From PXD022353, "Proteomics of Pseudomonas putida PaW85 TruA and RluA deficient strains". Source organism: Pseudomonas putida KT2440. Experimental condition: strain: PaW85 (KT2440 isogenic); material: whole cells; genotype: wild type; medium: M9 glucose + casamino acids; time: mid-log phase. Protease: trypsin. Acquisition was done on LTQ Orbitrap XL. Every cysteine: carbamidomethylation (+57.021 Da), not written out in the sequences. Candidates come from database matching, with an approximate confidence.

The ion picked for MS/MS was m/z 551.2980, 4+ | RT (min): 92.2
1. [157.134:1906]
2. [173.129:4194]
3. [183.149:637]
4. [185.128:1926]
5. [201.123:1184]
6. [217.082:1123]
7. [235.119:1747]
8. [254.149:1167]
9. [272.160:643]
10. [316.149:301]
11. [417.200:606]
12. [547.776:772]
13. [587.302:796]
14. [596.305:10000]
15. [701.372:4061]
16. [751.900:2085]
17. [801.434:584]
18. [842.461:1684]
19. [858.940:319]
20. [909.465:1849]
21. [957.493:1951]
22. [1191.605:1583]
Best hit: IASITDVTPIPHN(deam)GCRPPKK (98%)
Theoretical neutral mass: 2201.1627 Da
Precursor error: +0.1 ppm
Matched intensity: 97%
Cleavages seen: 10 of 19
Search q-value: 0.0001
Protein: Small ribosomal subunit protein uS11 (rpsK, P59374)
Precursor neutral mass: 2201.163 Da
Stretches of unproven order: I1-A2, D6-V7, P9-I10, G14-K20
Fragment ions: a2 = 157.13 | SI-CO internal = 173.13 | b2 = 185.13 | SI internal = 201.12 | TD internal = 217.08 | PH internal = 235.12 | b3-H2O = 254.15 | b3 = 272.16 | TDV internal = 316.15 | SITD internal = 417.20 | y9 2+ = 547.78 | y10 2+ = 596.31 | y12 2+ = 701.37 | y13 2+ = 751.90 | b8 = 801.43 | y7 = 842.46 | y15 2+ = 858.94 | y16 2+ = 909.47 | y8 = 957.49 | y10 = 1191.61